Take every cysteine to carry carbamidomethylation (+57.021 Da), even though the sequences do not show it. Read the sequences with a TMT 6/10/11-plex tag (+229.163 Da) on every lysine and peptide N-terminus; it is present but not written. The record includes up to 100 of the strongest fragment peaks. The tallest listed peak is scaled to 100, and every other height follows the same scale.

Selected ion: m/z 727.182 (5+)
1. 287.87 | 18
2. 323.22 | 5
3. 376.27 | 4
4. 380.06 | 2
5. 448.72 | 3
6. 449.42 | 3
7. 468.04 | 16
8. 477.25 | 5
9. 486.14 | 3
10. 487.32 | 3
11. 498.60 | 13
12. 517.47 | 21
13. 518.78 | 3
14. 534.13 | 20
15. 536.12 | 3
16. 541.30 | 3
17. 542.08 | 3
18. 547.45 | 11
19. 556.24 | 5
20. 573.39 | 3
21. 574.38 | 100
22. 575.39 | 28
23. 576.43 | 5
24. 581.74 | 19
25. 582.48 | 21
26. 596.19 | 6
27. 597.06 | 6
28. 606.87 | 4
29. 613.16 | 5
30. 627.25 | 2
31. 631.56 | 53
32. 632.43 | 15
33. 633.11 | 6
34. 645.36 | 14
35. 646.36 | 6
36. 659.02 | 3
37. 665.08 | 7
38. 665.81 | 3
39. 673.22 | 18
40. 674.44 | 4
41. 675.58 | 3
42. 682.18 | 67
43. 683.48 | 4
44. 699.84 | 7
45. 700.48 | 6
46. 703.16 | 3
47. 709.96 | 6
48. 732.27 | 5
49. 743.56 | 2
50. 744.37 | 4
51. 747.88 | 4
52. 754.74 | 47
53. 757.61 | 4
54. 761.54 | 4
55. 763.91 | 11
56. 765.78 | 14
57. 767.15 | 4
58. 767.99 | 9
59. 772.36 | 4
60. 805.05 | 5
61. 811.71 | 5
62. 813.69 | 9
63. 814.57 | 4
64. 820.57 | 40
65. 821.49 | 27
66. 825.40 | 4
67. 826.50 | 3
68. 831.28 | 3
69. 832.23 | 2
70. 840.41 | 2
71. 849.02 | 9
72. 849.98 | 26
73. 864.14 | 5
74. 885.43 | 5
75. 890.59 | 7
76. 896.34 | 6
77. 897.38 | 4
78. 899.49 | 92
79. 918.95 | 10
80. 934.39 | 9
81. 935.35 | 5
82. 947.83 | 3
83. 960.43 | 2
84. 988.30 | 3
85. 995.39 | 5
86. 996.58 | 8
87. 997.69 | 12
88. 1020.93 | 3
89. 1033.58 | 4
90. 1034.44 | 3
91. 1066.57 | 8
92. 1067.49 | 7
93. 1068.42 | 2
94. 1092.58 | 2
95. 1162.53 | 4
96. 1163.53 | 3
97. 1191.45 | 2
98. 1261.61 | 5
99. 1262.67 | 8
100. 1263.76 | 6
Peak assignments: y(1) = 376.27, y(2) = 477.25, y(3) = 574.38, y(3)^2 = 287.87, y(4) = 645.36, y(5) = 744.37, y(14)^2 = 820.57, y(16)^2 = 918.95, b(6) = 934.39, b(7) = 1033.58, b(8) = 1162.53, b(8)^2 = 581.74, b(9) = 1261.61, b(9)^2 = 631.56, b(10)^2 = 682.18, b(7)^2 or a(3) = 517.47, y(3) isotope = 575.39, y(4) isotope = 646.36, b(6) isotope = 935.35, b(7) isotope = 1034.44, b(8) isotope = 1163.53
Candidates:
- EEGPYEVEVTYDGVPVPGSPFPLEAVAPTK (0.99)
Mods: only the fixed ones
Formula: C162[13C]8H257N33[15N]2O52
Share of listed intensity explained: 40%
Bond coverage: 12 of 29
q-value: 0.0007
Observed mass: 3630.874 Da

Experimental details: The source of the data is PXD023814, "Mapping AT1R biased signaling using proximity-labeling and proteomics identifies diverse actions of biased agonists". Sampled organism(s): Homo sapiens. Sample conditions: material: cells (streptavidin-enriched proximity-labeled proteins); genotype: doxycycline-inducible AT1R-APEX overexpression; extract: biotin-streptavidin enrichment; method: TMT multiplexed labeling, Orbitrap. For digestion, trypsin was used. The technique used to fragment the peptides was CID. Expect fragment mass errors of up to 0.5 m/z.